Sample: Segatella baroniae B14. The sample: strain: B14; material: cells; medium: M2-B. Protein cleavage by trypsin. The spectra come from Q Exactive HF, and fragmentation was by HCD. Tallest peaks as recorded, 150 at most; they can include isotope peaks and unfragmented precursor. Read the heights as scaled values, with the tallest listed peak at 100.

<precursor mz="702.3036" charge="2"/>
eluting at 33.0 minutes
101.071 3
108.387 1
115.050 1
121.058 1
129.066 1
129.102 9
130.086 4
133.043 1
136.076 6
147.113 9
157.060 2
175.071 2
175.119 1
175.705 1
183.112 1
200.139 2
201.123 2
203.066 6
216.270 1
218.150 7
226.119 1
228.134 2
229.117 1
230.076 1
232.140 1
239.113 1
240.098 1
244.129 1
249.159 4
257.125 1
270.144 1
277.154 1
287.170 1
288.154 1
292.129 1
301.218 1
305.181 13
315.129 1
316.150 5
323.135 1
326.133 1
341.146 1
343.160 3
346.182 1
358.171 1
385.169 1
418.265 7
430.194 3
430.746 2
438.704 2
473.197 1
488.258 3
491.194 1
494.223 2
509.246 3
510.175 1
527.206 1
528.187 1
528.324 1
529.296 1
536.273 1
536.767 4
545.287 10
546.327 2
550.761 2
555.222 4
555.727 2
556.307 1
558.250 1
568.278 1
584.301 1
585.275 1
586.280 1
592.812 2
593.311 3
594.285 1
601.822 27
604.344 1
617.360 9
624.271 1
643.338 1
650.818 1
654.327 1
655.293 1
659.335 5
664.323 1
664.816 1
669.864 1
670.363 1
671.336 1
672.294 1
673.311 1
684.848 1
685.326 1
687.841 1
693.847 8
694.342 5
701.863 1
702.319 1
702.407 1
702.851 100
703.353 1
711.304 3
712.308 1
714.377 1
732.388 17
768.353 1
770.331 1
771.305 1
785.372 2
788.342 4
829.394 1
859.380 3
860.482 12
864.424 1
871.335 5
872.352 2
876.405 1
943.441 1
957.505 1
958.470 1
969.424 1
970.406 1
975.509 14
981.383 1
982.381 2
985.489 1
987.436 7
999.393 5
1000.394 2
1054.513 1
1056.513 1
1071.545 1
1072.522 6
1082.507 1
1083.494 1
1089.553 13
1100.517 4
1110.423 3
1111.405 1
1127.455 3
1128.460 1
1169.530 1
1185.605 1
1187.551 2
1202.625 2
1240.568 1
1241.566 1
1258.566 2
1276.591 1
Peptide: LYQQC[+57.0215]SDYNGR [fairly high]
Mods: carbamidomethylation on C5 | Formula: C58H86N18O21S | Calculated monoisotopic mass: 1402.5936 Da | Bond coverage: 9 of 10 | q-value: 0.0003 | From protein: Putative xylanase (PBR_0285, D8DV06) | Position in protein: 255-265 | Taxon: Segatella baroniae | Neutral mass: 1402.593 Da
Annotated peaks: imm. Q at 101.071; imm. C(cam) at 133.043; imm. Y at 136.076; y1 at 175.119; y2 at 232.140; a2 at 249.159; b2 at 277.154; y3 at 346.182; y8-H2O(2+) at 491.194; y4 at 509.246; y9-H2O(2+) at 555.222; y9-H2O(2+)+i at 555.727; y5 at 624.271; y6 at 711.304; y6+i at 712.308; y7 at 871.335; y8-H2O at 981.383; y8 at 999.393; y8+i at 1000.394; y9-NH3 at 1110.423; y9 at 1127.455; y9+i at 1128.460
Another precursor seems to contribute: SDLNDKDAQLSAK (2+, m/z 702.85): y1 at 147.113; b2 at 203.066; y2 at 218.150; y3 at 305.181; b3 at 316.150; y4 at 418.265; b4 at 430.194; y5 at 546.327; y6 at 617.360; b6 at 673.311; y7 at 732.388; b7 at 788.342; b8 at 859.380; y8 at 860.482; y9 at 975.509; b9 at 987.436; y10 at 1089.553; b10 at 1100.517; b11 at 1187.551